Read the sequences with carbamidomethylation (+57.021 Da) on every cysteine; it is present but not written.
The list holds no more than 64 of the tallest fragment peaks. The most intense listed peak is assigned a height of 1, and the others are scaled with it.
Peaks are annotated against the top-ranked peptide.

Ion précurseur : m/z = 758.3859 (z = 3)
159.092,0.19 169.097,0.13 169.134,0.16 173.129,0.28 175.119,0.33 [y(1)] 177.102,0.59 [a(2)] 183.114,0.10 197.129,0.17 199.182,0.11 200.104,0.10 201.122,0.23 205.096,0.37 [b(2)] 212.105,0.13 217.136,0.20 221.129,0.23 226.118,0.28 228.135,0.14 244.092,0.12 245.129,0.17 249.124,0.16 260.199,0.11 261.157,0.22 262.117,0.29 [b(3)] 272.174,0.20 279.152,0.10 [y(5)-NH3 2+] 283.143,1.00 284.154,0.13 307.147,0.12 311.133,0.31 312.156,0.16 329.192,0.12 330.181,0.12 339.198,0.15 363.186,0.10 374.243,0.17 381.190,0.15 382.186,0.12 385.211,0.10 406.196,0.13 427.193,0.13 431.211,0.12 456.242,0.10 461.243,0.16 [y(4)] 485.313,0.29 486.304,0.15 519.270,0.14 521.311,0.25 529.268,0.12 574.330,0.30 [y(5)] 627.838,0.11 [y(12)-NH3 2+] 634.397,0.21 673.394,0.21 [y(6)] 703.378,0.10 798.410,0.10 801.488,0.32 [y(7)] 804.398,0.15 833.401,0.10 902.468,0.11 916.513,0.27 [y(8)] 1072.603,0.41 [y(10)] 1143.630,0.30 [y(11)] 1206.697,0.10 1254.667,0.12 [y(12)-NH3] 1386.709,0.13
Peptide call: GFGFVTFMDQAGVDKVLAQSR 0.99
Calculated monoisotopic mass: 2272.1310 Da
Error: +2.1 ppm
Explained intensity: 31%
Backbone bonds with an ion: 10 of 20
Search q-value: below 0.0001
Protein match: RNA-binding protein Musashi homolog 1 (Msi1, Q61474)
Location: 62-82
Residues whose order the peaks leave open: G1-F2, F4-Q10, G12-V13, A18-S20

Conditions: The sample material stems from Mus musculus. The study asks how diabetes changes the retinal proteome and O-glycoproteome in mice. Retinas from streptozotocin-induced diabetic and vehicle-treated control mice were taken 12 weeks after injection and analysed by global GeLC-MS/MS proteomics, with a separate O-glycan enriched workflow. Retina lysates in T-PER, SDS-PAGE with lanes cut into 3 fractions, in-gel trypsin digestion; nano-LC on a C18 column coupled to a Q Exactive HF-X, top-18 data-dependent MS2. Protein digestion was performed with trypsin. Precursors were fragmented using HCD.